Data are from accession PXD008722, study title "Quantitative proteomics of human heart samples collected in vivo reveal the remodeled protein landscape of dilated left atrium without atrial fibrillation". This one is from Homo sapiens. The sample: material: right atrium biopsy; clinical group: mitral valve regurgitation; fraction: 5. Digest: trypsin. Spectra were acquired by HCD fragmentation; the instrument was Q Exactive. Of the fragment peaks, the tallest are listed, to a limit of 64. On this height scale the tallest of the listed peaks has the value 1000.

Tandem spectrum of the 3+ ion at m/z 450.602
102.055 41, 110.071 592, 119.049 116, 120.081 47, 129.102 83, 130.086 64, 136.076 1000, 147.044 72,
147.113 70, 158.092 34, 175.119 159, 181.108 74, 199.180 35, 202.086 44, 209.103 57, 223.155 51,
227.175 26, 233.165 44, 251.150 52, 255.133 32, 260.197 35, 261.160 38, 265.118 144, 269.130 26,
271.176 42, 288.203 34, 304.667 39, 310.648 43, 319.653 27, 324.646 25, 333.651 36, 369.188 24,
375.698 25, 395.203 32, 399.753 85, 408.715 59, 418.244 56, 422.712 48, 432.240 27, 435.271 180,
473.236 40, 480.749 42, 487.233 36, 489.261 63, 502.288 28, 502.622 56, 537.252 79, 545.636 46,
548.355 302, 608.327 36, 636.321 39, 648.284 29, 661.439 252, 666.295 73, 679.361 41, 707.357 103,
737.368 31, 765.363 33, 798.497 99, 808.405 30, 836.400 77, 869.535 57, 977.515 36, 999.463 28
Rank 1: HGKLQDAINILK, probability 0.99
Mods: none; Monoisotopic mass: 1348.7827 Da; Explained intensity: 19%; Bonds covered: 5 of 11; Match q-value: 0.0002; Organism: Homo sapiens; Residues whose order the peaks leave open: H1-A7
Assigned peaks: 147.113: y1; 260.197: y2; 375.698: b7++; 432.240: b8++; 977.515: b9; 489.261: b9++; 129.102: y1-H2O; 130.086: y1-NH3; 480.749: b9-NH3++; 110.071: Imm-H
Probable second peptide in the scan: YEGGREHVAHLLFLR/4 at m/z 449.99, with 175.119: y1; 288.203: y2; 435.271: y3; 548.355: y4; 661.439: y5; 798.497: y6; 869.535: y7; 999.463: b9